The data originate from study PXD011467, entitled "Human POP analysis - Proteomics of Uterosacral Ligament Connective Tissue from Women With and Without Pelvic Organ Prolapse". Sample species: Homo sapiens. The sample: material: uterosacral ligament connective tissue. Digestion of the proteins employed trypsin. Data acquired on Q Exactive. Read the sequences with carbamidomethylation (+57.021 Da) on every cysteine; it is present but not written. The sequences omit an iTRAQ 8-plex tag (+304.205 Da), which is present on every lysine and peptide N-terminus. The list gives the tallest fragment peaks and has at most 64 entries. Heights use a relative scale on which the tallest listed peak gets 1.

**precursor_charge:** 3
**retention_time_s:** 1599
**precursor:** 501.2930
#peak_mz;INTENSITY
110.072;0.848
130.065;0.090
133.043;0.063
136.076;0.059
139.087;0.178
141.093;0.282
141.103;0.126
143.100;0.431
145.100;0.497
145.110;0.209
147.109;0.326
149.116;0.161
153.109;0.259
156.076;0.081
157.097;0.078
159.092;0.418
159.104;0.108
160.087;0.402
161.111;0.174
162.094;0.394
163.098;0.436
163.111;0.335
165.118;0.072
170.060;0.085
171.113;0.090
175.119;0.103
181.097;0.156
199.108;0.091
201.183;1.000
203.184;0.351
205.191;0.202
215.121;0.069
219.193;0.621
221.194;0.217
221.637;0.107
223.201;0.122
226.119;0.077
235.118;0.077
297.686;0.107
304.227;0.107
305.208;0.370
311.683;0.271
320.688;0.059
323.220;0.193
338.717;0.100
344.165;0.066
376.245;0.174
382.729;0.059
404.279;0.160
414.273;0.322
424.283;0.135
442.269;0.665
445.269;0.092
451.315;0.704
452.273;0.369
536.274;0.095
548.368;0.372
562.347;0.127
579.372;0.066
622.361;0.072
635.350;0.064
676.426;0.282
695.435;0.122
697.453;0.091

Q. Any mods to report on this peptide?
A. No, there is none to report.

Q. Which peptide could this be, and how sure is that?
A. HPTWPQK 90%

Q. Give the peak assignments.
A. 110.072 -> imm H | 159.092 -> imm W | 221.637 -> b1++ | 305.208 -> whole tag | 311.683 -> b3-H2O++ | 320.688 -> b3++ | 338.717 -> y3++ | 414.273 -> a1 | 442.269 -> b1 | 451.315 -> y1 | 562.347 -> y2-NH3 | 579.372 -> y2 | 622.361 -> b3-H2O | 676.426 -> y3

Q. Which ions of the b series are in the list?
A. b1 and b3.

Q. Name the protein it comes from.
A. Collagen alpha-1(XVIII) chain (COL18A1, P39060), residues 1682 to 1688.

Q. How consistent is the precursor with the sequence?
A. The calculated m/z comes out at 501.2960, for an error of -6.0 ppm.